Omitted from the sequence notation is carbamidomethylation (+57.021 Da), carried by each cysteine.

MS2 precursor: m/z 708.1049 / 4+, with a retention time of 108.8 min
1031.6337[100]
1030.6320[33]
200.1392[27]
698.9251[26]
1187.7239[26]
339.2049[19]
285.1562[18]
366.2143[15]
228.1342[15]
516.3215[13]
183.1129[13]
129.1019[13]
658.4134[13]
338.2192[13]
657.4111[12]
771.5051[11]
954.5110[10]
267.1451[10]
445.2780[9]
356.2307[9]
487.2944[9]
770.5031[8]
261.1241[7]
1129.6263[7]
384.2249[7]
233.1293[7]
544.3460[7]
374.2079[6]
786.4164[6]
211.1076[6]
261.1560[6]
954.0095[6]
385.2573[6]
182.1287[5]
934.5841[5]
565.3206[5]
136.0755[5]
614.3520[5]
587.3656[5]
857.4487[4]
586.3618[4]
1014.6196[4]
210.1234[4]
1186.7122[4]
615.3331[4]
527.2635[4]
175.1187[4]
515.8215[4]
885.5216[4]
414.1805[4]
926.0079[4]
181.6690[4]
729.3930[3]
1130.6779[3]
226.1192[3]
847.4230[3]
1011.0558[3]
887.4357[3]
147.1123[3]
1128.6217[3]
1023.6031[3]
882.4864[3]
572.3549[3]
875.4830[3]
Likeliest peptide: FEHLVGYPFAPHYVDVTAGDTQPLR (confidence 90%)
Mods: none | Formula: C132H189N33O37 | Monoisotopic mass: 2828.3922 Da | Mass error: -0.6 ppm | Share of listed intensity explained: 7% | Backbone bonds with an ion: 8 of 24 | Protein: Haloalkane dehalogenase 1 (dhmA1, P9WMS3) | Position in protein: 11-35
Peak identities:
136.0755	imm Y
175.1187	y1
385.2573	y3
414.1805	b3
527.2635	b4
614.3520	y5
729.3930	y6
786.4164	y7
857.4487	y8
Looks chimeric with: QVGVPYILVALNK/2 at m/z 707.43, with y1 147.1123, b2 228.1342, y2 261.1560, b3 285.1562, b4 384.2249, y4 445.2780, y5 544.3460, y9 1030.6320

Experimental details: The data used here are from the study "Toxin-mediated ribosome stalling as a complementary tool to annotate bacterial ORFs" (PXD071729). The sample under study is from Mycobacterium tuberculosis H37Rv. The enzyme used for digestion was trypsin. For these measurements the instrument was Orbitrap Eclipse.